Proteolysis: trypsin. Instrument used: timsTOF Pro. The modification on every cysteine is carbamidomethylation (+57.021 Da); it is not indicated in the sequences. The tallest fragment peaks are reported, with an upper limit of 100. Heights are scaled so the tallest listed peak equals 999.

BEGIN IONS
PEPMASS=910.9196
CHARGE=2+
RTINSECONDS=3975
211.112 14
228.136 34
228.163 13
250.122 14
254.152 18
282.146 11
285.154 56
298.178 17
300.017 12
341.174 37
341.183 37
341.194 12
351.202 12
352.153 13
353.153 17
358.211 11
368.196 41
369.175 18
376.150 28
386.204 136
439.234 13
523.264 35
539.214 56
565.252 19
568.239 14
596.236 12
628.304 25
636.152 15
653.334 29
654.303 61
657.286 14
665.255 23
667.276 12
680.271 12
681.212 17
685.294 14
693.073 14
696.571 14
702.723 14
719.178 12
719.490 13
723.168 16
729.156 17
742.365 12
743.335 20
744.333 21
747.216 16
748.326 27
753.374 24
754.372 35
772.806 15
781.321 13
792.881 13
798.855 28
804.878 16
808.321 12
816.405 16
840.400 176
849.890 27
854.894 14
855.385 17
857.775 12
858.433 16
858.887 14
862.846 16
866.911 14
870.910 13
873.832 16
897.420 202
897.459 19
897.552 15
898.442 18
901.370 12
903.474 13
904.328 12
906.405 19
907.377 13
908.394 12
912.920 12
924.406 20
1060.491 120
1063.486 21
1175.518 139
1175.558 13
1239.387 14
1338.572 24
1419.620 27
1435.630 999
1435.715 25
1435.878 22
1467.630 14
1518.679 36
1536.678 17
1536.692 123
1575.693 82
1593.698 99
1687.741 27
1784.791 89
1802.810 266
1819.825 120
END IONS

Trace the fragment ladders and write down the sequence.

Precursor: m/z 910.9196; charge: 2+; neutral mass: 1819.825 Da.

y ladder (C-terminus first), start = water + proton (19.018):
y? 523.264: +504.246 = a gap, left open
y? 654.303: +131.039 = M
y? 753.374: +99.071 = V
y? 840.400: +87.026 = S
y? 897.420: +57.020 = G
y? 1060.491: +163.071 = Y
y? 1175.518: +115.027 = D
y? 1338.572: +163.054 = Y
y? 1435.630: +97.058 = P
y? 1536.678: +101.048 = T
y? 1593.698: +57.020 = G
From the last y ion up to MH+: 227.13 = possibly A + R, or L/I + N, or Q + V (order not shown)

From the N-terminus, the b series, with one proton (1.007) as its origin:
b2 228.136: +227.129 = possibly A + R, or L/I + N, or Q + V (order not shown)
b3 285.154: +57.018 = G
b4 386.204: +101.050 = T
b? 924.406: +538.202 = a gap, left open

Result: <gap 227.129>GTPYDYGSVM<gap 504.246>, incomplete where a mass is shown.

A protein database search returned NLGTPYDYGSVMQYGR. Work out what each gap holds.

227.129 = NL (calculated 227.127)
504.246 = QYGR (calculated 504.244)
The peptide's calculated mass is 1819.820 Da.

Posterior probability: 0.99
Labelled peaks: 1435.63 -> y_12, 897.42 -> y_8, 840.40 -> y_7, 1175.52 -> y_10, 386.20 -> b_4, 1060.49 -> y_9, 1593.70 -> y_14, 1575.69 -> y_14-18, 654.30 -> y_5, 285.15 -> b_3, 539.21 -> internal PYDY, 368.20 -> b_4-18, 1518.68 -> y_13-18, 523.26 -> y_4, 228.14 -> b_2, 376.15 -> internal PYD, 628.30 -> b_6-18, 753.37 -> y_6, 1338.57 -> y_11, 744.33 -> b_7-17, 743.34 -> b_7-18, 924.41 -> b_8, 906.41 -> b_8-18, 369.18 -> b_4-17, 1536.68 -> y_13, 211.11 -> b_2-17, 907.38 -> b_8-17, 596.24 -> internal PYDYG, 358.21 -> a_4